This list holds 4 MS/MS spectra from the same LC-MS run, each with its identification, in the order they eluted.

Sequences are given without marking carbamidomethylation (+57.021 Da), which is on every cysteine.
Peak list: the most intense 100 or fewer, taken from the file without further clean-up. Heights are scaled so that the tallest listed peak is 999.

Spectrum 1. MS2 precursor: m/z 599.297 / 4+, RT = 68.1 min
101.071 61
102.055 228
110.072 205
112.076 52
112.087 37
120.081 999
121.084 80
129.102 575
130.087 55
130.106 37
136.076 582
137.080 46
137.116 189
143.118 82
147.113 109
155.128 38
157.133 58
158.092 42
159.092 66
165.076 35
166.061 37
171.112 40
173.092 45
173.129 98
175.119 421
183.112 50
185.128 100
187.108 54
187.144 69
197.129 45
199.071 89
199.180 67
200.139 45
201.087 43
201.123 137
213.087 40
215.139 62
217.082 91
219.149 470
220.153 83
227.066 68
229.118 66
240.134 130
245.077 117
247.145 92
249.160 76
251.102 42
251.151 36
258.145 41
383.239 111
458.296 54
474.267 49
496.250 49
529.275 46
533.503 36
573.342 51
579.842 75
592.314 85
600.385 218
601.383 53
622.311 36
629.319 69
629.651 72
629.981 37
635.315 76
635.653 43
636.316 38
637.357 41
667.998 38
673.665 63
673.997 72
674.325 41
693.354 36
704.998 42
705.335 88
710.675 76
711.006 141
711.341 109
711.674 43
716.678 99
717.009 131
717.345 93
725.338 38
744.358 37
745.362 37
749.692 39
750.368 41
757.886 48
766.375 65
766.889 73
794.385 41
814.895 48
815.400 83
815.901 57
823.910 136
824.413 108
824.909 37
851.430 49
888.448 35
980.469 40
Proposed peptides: {"FVEDEKDEEDNETRTLLRR": "99%"}
Matched intensity: 40%; Protein's organism: Homo sapiens; Order not fixed by the main ion series: D7-E9, N11-E12, T13-R18
Peak identities:
immonium F	120.08
a2	219.15
y1	175.12
immonium E	102.06
y13(2+)	823.91
y17(3+)+i	717.01
y13(2+)+i	824.41
y17(3+)	716.68
y17(3+)+2i	717.35
b2	247.15
y14(3+)	592.31
a2+i	220.15
y13-17(2+)	815.40
immonium F+i	121.08
y15(3+)	635.32
y9(2+)	579.84
y16(3+)+i	674.00
y16(3+)	673.67
y13-17(2+)+i	815.90
y7(2+)	458.30
y12-17(2+)	757.89
y13-18(2+)	814.90
y15(3+)+i	635.65
y1-17	158.09
y10(2+)	637.36
y18(3+)	749.69
y13(2+)+2i	824.91
immonium R-17	112.09
y11-17(2+)	693.35

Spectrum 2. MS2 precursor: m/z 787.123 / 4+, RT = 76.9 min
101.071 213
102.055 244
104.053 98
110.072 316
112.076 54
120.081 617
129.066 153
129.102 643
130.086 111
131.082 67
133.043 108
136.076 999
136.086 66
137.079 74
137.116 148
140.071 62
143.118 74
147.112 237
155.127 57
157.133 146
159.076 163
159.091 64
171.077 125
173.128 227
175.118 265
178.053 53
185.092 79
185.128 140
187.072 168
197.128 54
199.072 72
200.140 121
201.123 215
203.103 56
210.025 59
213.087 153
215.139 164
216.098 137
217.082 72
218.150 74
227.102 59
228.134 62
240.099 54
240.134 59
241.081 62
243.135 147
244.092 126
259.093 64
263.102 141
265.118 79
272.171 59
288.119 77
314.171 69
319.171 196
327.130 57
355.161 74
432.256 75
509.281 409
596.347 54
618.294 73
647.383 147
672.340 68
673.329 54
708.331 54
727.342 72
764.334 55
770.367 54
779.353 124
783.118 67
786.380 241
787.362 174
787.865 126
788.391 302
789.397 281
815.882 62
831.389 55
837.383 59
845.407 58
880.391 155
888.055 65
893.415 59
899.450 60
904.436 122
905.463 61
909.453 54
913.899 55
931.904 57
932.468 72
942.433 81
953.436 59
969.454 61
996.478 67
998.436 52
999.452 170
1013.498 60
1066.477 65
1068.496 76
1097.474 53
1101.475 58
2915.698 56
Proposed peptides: {"TGEEDKKINEELESQYQQSM[Oxidation]DSKLSGR": "90%"}
Matched intensity: 25%; Protein's organism: Homo sapiens; Order not fixed by the main ion series: T1-G2, E4-L12, S14-Q15, Y16-Q18, M20-D21, S22-K23, S25-G26
Peak identities:
immonium Y	136.08
y1	175.12
immonium E	102.06
immonium Q	101.07
y3	319.17
b2	159.08
y15(2+)	880.39
y6	647.38
immonium M	104.05
b3	288.12
y4	432.26
immonium Y+i	137.08
y11-17(2+)	618.29
y9	996.48
a2	131.08
y14(2+)	815.88
y12(2+)	708.33
y8	909.45
b7-18	770.37

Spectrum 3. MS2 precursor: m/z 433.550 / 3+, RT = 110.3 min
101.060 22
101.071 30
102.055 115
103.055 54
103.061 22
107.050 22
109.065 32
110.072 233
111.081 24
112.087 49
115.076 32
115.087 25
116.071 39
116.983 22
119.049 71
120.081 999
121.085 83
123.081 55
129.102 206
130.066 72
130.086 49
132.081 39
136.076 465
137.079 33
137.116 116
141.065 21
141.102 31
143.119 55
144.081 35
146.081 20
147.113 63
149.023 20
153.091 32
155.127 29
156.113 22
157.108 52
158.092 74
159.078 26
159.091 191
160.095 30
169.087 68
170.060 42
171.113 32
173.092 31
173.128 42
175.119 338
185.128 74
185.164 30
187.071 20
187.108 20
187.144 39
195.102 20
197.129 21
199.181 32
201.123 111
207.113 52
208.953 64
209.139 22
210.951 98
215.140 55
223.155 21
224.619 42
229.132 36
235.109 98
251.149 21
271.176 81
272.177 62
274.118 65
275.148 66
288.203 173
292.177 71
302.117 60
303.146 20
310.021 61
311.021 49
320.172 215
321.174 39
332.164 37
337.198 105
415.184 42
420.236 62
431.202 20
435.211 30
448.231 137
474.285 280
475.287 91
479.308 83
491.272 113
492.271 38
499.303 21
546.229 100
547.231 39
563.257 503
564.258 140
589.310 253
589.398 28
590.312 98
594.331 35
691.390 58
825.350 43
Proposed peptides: {"RYQDFDWLR": "99%"}
Matched intensity: 57%; Protein's organism: Homo sapiens; Order not fixed by the main ion series: R1-Y2
Peak identities:
immonium F	120.08
b4	563.26
immonium Y	136.08
y1	175.12
y3	474.29
y4	589.31
b2	320.17
immonium W	159.09
y2	288.20
b4+i	564.26
b3	448.23
b4-17	546.23
y4+i	590.31
y3+i	475.29
immonium F+i	121.09
y2-17	271.18
y1-17	158.09
a2	292.18
a3	420.24
y1-18	157.11
immonium R-17	112.09
b6	825.35
b3(2+)	224.62
b2+i	321.17
b4-17+i	547.23
y3-17(2+)	229.13
immonium Y+i	137.08
immonium Q	101.07
immonium W+i	160.10
b3-17	431.20
b2-17	303.15

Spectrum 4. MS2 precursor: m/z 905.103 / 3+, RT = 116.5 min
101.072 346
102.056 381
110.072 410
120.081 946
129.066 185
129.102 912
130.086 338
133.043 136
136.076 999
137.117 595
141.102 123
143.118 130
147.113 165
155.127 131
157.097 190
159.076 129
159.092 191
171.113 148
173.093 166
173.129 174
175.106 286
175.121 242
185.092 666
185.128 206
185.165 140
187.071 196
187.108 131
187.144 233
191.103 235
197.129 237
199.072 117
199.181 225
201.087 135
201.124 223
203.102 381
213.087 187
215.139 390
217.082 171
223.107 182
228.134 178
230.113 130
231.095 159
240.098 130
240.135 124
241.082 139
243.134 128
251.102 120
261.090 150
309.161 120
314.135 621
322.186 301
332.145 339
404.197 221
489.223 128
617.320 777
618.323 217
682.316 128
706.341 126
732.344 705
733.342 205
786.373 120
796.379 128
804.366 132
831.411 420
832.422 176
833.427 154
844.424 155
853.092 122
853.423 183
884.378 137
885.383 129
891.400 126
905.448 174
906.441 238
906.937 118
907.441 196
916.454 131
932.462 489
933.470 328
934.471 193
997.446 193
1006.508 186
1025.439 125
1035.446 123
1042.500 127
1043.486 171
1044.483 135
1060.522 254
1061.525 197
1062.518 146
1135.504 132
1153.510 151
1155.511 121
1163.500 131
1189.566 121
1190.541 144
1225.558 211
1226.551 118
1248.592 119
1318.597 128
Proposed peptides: {"TTEINFKVGEEFEEQTVDGRPCK": "99%"}
Matched intensity: 45%; Protein's organism: Homo sapiens; Order not fixed by the main ion series: I4-F6, K7-E11, G19-R20, P21-C22
Peak identities:
immonium F	120.08
y1-18	129.10
y5	617.32
y6	732.34
b2-18	185.09
b3-18	314.14
y8	932.46
y7	831.41
immonium E	102.06
b2	203.10
immonium Q	101.07
b3	332.15
y1-17	130.09
y8+i	933.47
a2	175.11
y9	1060.52
y3	404.20
y5+i	618.32
y6+i	733.34
y9+i	1061.53
y8+2i	934.47
y9-17	1043.49
y1	147.11
immonium C(cam)	133.04
y9-17+i	1044.48
y11	1318.60
y9-18	1042.50
b6	706.34
y10	1189.57
y5(2+)	309.16
b11	1248.59

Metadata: Sampled organism(s): Homo sapiens. Sample conditions: material: breast tumour tissue (FFPE) spiked with super-SILAC mix. The peptides come from proteins digested with trypsin. The method of fragmentation was HCD.